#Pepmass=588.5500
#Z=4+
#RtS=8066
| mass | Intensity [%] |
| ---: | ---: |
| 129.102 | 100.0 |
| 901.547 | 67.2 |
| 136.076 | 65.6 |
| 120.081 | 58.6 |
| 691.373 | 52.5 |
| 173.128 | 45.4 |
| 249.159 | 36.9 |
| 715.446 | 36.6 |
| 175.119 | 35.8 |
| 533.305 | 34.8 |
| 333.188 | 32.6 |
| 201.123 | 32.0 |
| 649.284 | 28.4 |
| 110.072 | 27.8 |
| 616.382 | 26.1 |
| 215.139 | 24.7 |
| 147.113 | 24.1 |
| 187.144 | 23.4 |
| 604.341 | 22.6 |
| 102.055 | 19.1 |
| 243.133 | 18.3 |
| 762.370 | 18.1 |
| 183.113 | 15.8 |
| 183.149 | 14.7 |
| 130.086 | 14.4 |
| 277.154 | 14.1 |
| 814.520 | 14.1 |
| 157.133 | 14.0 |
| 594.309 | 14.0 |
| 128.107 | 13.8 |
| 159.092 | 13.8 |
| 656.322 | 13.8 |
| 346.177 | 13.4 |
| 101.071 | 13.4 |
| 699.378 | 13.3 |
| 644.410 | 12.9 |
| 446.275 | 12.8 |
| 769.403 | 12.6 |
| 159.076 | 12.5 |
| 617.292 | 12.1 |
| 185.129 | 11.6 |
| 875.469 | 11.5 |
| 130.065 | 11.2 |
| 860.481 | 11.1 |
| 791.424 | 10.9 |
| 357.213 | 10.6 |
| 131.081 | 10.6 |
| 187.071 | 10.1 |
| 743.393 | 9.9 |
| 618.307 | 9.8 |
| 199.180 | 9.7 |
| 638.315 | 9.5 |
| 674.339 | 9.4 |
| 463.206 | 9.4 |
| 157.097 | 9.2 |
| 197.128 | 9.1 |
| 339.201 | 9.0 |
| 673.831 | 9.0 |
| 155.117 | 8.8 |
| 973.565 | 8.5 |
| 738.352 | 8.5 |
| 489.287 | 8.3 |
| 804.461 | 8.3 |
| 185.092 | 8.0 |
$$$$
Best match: KVEKDTMSDQALEALSASLGTR selected as M+1
Confidence: 90%
Other candidates: -
Modified residues: none | Theoretical neutral mass: 2349.1846 Da | Bond coverage: 11 of 21 | Organism: Homo sapiens
Peak labels: y7 at 691.373, y1 at 175.119, y5 at 533.305, y3 at 333.188, y6 at 604.341, imm. E at 102.055, imm. Q at 101.071, y4 at 446.275, b11^2+ at 617.292, b3 at 357.213, b12^2+ 13C at 674.339, b3-H2O at 339.201, b12^2+ at 673.831, b13^2+ at 738.352, y8 at 804.461

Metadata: Sample species: Homo sapiens. Digested with trypsin. Precursors were fragmented using HCD.